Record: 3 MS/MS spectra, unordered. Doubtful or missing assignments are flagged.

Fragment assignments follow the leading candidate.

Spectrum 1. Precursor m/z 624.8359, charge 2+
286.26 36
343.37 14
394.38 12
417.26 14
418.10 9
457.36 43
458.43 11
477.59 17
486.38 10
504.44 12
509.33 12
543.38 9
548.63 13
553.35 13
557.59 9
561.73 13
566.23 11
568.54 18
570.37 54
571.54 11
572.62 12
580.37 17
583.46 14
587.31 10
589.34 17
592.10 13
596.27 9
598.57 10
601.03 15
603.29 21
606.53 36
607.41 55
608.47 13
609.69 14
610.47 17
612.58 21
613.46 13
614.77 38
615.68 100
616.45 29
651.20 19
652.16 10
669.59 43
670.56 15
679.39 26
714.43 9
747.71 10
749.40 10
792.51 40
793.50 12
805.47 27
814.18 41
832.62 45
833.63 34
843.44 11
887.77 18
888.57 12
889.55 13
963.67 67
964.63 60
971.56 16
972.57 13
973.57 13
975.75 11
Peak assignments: {"343.37": "y3 +PVK", "457.36": "y4 +N", "570.37": "y5 +L", "669.59": "y6 +V", "832.62": "y7 +Y", "963.67": "y8 +M", "568.54": "y9^2 +D[Carbamidomethyl]", "286.26": "b2 +LD[Carbamidomethyl]", "417.26": "b3 +M", "580.37": "b4 +Y", "679.39": "b5 +V", "792.51": "b6 +L", "889.55": "b7-17", "615.68": "parent-18^2", "458.43": "y4 M+1", "571.54": "y5 M+1", "670.56": "y6 M+1", "793.50": "b6 M+1"}
ID: LD[Carbamidomethyl]MYVLNPVK, 0.75; else [Carbamidomethyl]-LDMYVLNPVK, 0.15
Protein match: Microtubule-associated protein 1A (Map1a, Q9QYR6)

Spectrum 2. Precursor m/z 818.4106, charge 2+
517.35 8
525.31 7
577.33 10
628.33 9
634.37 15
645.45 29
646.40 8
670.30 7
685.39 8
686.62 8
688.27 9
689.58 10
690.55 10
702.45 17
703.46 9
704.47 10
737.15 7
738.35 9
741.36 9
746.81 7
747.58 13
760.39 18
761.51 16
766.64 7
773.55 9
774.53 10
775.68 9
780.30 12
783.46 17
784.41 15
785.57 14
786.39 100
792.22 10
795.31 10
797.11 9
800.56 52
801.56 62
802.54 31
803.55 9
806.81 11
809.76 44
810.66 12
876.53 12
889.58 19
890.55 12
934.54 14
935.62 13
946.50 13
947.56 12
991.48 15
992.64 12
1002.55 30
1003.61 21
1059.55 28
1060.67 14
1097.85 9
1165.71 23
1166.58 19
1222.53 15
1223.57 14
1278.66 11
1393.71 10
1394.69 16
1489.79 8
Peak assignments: {"517.35": "y5", "645.45": "y6 +Q", "760.39": "y7 +D", "889.58": "y8 +E", "1002.55": "y9 +L", "1165.71": "y10 +Y", "1278.66": "y11 +L", "1393.71": "y12 +D", "634.37": "b5", "747.58": "b6 +L", "876.53": "b7 +E", "991.48": "b8 +D", "1489.79": "b13", "628.33": "y6-17", "809.76": "parent-18^2", "646.40": "y6 M+1", "890.55": "y8 M+1", "992.64": "b8 M+1", "1003.61": "y9 M+1", "1166.58": "y10 M+1"}
ID: [Carbamidomethyl]-GKDLYLEDQGLAEK, 0.60; else GK[Carbamidomethyl]DLYLEDQGLAEK, 0.20; else GKD[Carbamidomethyl]LYLEDQGLAEK, 0.05
Protein match: Microtubule-associated protein 1A (Map1a, Q9QYR6)

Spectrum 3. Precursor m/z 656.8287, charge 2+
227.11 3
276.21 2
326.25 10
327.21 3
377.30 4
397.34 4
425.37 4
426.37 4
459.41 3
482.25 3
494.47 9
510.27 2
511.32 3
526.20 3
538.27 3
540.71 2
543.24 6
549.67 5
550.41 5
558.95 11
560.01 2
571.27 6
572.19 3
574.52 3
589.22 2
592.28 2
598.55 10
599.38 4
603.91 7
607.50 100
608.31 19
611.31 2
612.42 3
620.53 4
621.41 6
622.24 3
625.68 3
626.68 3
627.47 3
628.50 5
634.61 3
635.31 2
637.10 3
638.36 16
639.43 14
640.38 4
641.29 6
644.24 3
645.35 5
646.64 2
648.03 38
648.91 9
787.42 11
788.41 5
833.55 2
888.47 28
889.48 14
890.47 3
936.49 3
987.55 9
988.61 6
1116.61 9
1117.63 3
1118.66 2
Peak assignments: {"276.21": "y2 +TR", "377.30": "y3 +T", "571.27": "y4 +H[Carbamidomethyl]", "787.42": "y6 +ES", "888.47": "y7 +T", "987.55": "y8 +V", "494.47": "y8^2", "1116.61": "y9 +E", "558.95": "y9^2", "607.50": "y10^2 +P", "326.25": "b3 +VPE", "425.37": "b4 +V", "936.49": "b8", "598.55": "y10-18^2", "638.36": "b6-17", "397.34": "a4", "648.03": "parent-18^2", "572.19": "y4 M+1", "788.41": "y6 M+1", "889.48": "y7 M+1", "988.61": "y8 M+1", "1117.63": "y9 M+1"}
ID: VPEVTESH[Carbamidomethyl]TTR, 0.90
Protein match: Microtubule-associated protein 1A (Map1a, Q9QYR6); Order not fixed by the main ion series: E6-S7, T10-R11

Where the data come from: Sample organism: Mus musculus. The sample: run type: fraction series; material: brain; extract: whole proteome, in-gel tryptic digest; fraction: 1. Proteins were cut into peptides with trypsin. Mass spectrometer LTQ Orbitrap, fragmentation CID. Fragment tolerance: 0.5 m/z.